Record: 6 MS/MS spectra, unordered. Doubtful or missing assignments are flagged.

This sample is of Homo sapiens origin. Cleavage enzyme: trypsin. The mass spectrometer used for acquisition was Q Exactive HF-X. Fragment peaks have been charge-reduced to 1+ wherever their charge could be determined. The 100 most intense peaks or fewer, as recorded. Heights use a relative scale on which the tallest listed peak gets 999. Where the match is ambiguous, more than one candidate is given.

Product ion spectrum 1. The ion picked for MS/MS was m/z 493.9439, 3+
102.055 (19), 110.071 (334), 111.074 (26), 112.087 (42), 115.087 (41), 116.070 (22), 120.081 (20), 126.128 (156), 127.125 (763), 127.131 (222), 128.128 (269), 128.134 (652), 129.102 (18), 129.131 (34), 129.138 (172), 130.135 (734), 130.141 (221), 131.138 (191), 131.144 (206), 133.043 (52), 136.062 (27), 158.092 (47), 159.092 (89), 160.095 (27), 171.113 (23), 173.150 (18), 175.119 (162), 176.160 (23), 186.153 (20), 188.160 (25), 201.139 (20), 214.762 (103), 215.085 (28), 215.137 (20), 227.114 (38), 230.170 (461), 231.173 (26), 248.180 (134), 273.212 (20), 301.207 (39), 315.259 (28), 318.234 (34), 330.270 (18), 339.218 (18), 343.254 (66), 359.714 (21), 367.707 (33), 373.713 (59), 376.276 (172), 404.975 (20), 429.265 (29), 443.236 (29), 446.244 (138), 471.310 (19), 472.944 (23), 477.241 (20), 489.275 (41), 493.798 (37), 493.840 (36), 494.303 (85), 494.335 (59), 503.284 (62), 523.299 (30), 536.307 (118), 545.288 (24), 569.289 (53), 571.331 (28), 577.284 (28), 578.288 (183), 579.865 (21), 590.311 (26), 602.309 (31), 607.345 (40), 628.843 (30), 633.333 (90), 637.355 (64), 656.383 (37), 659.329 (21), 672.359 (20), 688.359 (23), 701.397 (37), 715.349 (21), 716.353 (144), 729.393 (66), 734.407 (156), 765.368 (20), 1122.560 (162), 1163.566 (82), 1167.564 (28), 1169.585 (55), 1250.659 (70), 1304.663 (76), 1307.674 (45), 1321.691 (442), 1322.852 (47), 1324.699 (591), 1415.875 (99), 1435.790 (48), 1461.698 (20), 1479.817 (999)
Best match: [TMT6plex]-LC[Carbamidomethyl]SRPTC[Carbamidomethyl]K[TMT6plex] [fairly high]
Formula: C56[13C]8H112N16[15N]2O17S2
Explained intensity: 57%
Organism: Homo sapiens
Residues whose order the peaks leave open: S3-R4
Assigned peaks: 1479.82 p, 127.13 tag reporter, 130.14 tag reporter, 128.13 tag reporter, 230.17 cleaved tag, 128.13 tag reporter, 127.13 tag reporter, 130.14 tag reporter, 131.14 tag reporter, 131.14 tag reporter, 129.14 tag reporter, 376.28 y1, 734.41 y4, 126.13 tag reporter, 536.31 y2, 729.39 b4-NH3, 343.25 b1, 637.36 y3, 503.28 b2, 373.71 b4²⁺, 569.29 y7²⁺, 133.04 imm. C(cam), 112.09 imm. R-NH3, 489.28 y6²⁺, 129.13 tag reporter, 367.71 y4²⁺, 315.26 a1, 231.17 cleaved tag isotope

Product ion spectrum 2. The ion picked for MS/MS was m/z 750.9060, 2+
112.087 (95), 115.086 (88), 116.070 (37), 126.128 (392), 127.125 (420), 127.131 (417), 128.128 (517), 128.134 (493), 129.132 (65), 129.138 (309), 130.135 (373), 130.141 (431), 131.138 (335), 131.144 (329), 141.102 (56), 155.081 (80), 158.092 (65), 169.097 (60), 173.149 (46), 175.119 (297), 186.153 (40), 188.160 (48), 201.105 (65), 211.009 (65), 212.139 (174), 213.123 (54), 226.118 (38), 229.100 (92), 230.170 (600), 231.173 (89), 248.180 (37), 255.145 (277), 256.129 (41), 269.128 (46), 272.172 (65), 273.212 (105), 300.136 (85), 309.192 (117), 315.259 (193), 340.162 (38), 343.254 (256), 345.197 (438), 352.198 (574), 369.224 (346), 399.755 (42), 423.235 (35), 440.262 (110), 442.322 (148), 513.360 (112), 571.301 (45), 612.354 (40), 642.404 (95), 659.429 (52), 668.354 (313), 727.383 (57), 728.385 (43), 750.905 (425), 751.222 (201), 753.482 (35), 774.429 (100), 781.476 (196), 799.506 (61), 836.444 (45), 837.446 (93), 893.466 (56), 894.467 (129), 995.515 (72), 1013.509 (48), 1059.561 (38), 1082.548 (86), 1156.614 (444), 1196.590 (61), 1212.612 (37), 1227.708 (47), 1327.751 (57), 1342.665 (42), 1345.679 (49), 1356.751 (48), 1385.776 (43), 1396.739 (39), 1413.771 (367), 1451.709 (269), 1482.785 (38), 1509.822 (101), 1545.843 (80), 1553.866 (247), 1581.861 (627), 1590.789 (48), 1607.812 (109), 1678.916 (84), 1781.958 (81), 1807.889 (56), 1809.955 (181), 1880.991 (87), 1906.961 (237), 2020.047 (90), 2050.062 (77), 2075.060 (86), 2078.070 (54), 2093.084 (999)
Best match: [TMT6plex]-DPGLDSQAAQLR selected as M+1 [medium]
Assigned peaks: 230.17 cleaved tag, 128.13 tag reporter, 128.13 tag reporter, 345.20 b1, 130.14 tag reporter, 127.13 tag reporter, 127.13 tag reporter, 126.13 tag reporter, 130.14 tag reporter, 131.14 tag reporter, 131.14 tag reporter, 129.14 tag reporter, 175.12 y1, 112.09 imm. R-NH3, 231.17 cleaved tag isotope, 158.09 y1-NH3, 129.13 tag reporter, 727.38 b5, 1013.51 b8, 728.39 b5 isotope, 612.35 b4, 1212.61 b10

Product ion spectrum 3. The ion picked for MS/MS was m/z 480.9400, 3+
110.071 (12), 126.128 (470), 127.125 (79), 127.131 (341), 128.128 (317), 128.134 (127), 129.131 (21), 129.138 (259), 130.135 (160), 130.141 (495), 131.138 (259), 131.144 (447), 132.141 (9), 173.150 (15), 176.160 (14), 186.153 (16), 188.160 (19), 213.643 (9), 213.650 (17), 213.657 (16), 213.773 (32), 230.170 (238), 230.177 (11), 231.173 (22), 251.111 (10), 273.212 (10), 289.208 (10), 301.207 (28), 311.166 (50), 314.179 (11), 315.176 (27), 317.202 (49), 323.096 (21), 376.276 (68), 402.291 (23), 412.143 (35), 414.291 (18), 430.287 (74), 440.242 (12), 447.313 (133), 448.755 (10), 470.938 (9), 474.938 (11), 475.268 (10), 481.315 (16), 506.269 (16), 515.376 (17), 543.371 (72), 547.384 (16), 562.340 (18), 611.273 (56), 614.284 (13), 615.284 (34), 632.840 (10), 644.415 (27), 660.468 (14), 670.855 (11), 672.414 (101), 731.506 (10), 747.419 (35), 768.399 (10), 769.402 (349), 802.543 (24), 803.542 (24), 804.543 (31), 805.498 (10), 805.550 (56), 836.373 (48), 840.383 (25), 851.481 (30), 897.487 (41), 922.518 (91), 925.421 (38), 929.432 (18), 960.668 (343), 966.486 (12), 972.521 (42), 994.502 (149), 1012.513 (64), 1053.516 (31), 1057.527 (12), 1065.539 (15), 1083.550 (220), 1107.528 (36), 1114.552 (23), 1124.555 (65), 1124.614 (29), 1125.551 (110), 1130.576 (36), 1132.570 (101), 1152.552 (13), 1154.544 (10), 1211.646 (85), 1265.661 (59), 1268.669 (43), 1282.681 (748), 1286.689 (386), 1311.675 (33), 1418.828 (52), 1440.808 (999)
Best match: [TMT6plex]-SLLEGQDAK[TMT6plex] with a sodium ion in place of a proton (+21.982 Da); the site is not settled [fairly high]
Assigned peaks: 1440.81 p, 130.14 tag reporter, 126.13 tag reporter, 131.14 tag reporter, 769.40 y5, 127.13 tag reporter, 128.13 tag reporter, 129.14 tag reporter, 131.14 tag reporter, 230.17 cleaved tag, 130.14 tag reporter, 994.50 b7, 447.31 y2, 128.13 tag reporter, 672.41 b4, 127.13 tag reporter, 430.29 b2, 543.37 b3, 376.28 y1, 317.20 b1, 1124.61 y8, 644.42 a4, 402.29 a2, 231.17 cleaved tag isotope, 129.13 tag reporter, 515.38 a3, 506.27 y7²⁺, 1065.54 b8, 474.94 p-H2O³⁺, 475.27 p-H2O³⁺ isotope, 289.21 a1, 132.14 tag reporter isotope

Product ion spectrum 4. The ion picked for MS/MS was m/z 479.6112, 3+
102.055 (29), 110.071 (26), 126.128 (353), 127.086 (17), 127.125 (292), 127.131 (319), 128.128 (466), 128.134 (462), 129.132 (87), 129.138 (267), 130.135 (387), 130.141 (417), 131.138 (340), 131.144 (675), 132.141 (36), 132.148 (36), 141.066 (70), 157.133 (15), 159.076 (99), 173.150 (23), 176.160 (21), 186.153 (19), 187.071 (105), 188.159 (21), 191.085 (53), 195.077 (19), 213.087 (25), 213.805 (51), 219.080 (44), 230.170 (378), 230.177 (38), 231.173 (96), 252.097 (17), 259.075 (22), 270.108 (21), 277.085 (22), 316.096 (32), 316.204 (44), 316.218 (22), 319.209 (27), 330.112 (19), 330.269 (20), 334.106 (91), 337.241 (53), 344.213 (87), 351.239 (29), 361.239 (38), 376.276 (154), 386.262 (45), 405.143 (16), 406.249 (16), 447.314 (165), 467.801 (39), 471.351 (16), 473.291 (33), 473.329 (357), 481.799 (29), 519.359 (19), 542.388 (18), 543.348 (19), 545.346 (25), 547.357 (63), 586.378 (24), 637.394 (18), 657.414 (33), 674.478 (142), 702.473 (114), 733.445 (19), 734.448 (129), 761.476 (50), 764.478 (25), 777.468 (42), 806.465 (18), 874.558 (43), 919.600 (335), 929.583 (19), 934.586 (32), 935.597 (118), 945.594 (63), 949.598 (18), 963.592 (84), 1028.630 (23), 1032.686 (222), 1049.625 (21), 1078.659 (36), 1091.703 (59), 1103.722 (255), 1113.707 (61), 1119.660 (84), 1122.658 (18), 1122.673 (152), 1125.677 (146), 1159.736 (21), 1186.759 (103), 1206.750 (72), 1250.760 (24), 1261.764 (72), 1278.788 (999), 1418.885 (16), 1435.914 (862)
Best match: GEM[Oxidation]ALK[TMT6plex]DAK[TMT6plex] [high]
Formula: C56[13C]8H111N13[15N]2O19S
Explained intensity: 56%
Residues whose order the peaks leave open: G1-E2, K6-D7
Assigned peaks: 131.14 tag reporter, 128.13 tag reporter, 128.13 tag reporter, 130.14 tag reporter, 130.14 tag reporter, 230.17 cleaved tag, 126.13 tag reporter, 131.14 tag reporter, 919.60 y4, 127.13 tag reporter, 127.13 tag reporter, 129.14 tag reporter, 1103.72 y6, 1032.69 y5, 447.31 y2, 376.28 y1, 187.07 b2, 1186.76 y7-CH4SO, 159.08 a2, 231.17 cleaved tag isotope, 334.11 b3, 129.13 tag reporter, 132.14 tag reporter isotope, 132.15 tag reporter isotope, 657.41 internal ALK[TMT6plex]D, 316.10 b3-H2O, 102.06 imm. E, 1250.76 y7, 586.38 internal LK[TMT6plex]D, 270.11 b3-CH4SO, 542.39 internal ALK[TMT6plex], 405.14 b4

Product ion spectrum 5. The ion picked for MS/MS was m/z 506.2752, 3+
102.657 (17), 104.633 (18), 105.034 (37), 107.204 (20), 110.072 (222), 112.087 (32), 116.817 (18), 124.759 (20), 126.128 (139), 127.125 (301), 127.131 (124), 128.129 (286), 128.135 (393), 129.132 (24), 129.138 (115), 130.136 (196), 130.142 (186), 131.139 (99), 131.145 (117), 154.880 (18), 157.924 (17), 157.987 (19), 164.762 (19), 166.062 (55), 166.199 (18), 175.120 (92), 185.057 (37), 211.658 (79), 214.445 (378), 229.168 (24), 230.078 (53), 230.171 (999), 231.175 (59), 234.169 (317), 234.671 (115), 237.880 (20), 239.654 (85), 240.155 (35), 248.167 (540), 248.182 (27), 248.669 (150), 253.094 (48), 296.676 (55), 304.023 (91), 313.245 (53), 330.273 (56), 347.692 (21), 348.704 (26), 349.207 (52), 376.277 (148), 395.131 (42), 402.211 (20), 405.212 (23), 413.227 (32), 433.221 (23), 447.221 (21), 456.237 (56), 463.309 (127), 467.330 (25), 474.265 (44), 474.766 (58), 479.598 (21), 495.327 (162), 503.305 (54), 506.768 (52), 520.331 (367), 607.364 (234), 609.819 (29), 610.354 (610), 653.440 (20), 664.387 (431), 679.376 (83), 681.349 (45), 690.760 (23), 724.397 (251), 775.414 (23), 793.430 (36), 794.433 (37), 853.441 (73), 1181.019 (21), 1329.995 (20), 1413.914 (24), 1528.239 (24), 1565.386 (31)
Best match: K[TMT6plex]HDNEGSGSK[TMT6plex] [fairly high]; alternatively [TMT6plex]-KHDNEGSGSK[TMT6plex] [very low]
Formula: C57[13C]8H107N17[15N]2O22
Explained intensity: 75%
Organism: Homo sapiens
Residues whose order the peaks leave open: K1-H2
Assigned peaks (best match): 230.17 cleaved tag, 610.35 b3, 248.17 b2²⁺, 664.39 y5, 128.14 tag reporter, 520.33 y3, 127.13 tag reporter, 128.13 tag reporter, 724.40 b4, 607.36 y4, 110.07 imm. H, 130.14 tag reporter, 130.14 tag reporter, 495.33 b2, 248.67 b2²⁺ isotope, 376.28 y1, 126.13 tag reporter, 463.31 y2, 127.13 tag reporter, 131.15 tag reporter, 129.14 tag reporter, 131.14 tag reporter, 239.65 b2-NH3²⁺, 853.44 b5, 231.18 cleaved tag isotope, 330.27 a1, 296.68 b3-H2O²⁺, 503.31 y3-NH3, 230.08 internal DN, 253.09 internal HD, 794.43 y6 isotope, 793.43 y6, 240.16 b2-NH3²⁺ isotope, 467.33 a2, 129.13 tag reporter, 775.41 y6-H2O, 447.22 b6-NH3²⁺

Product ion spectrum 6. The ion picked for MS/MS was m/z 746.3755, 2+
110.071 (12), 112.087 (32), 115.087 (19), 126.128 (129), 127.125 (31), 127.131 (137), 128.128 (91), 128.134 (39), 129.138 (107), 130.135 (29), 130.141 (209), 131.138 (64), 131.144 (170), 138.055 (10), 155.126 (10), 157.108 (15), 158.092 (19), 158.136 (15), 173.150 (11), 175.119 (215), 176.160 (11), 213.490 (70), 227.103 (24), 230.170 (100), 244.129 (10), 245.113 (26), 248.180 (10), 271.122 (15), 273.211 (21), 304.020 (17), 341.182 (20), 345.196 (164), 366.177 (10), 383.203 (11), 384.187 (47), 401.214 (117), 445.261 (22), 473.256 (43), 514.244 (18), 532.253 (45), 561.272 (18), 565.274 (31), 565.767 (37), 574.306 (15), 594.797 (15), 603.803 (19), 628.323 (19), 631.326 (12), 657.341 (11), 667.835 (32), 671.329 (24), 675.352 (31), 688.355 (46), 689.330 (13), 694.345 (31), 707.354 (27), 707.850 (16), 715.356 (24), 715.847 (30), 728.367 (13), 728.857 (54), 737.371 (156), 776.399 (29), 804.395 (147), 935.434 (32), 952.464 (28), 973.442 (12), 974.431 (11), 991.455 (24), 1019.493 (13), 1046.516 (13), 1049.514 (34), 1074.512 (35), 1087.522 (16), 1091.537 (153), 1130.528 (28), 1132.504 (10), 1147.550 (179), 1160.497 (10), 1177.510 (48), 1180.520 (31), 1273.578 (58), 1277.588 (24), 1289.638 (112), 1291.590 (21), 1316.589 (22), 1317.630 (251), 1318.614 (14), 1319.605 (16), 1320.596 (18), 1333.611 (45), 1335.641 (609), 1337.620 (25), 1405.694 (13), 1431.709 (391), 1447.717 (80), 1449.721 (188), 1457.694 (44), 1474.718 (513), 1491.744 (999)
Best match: [TMT6plex]-N[Deamidated]QTTEMRPER [high]
Formula: C57[13C]4H103N18[15N]O22S
Explained intensity: 58%
Organism: Homo sapiens
Residues whose order the peaks leave open: none
Assigned peaks: 1491.74 p, 1317.63 b9, 175.12 y1, 130.14 tag reporter, 1147.55 y9, 131.14 tag reporter, 345.20 b1, 737.37 p-H2O²⁺, 1091.54 b7, 804.40 b5, 127.13 tag reporter, 126.13 tag reporter, 401.21 y3, 1289.64 a9, 129.14 tag reporter, 230.17 cleaved tag, 128.13 tag reporter, 131.14 tag reporter, 384.19 y3-NH3, 688.36 y5, 473.26 b2, 128.13 tag reporter, 565.77 y9-NH3²⁺, 1074.51 b7-NH3, 935.43 b6, 112.09 imm. R-NH3, 675.35 b4, 565.27 y9-H2O²⁺, 127.13 tag reporter, 130.14 tag reporter, 776.40 a5, 1130.53 y9-NH3, 671.33 y5-NH3, 445.26 a2, 158.09 y1-NH3, 514.24 internal EMRP, 157.11 y1-H2O, 574.31 b3, 594.80 b8²⁺, 1019.49 y8, 657.34 b4-H2O, 383.20 y3-H2O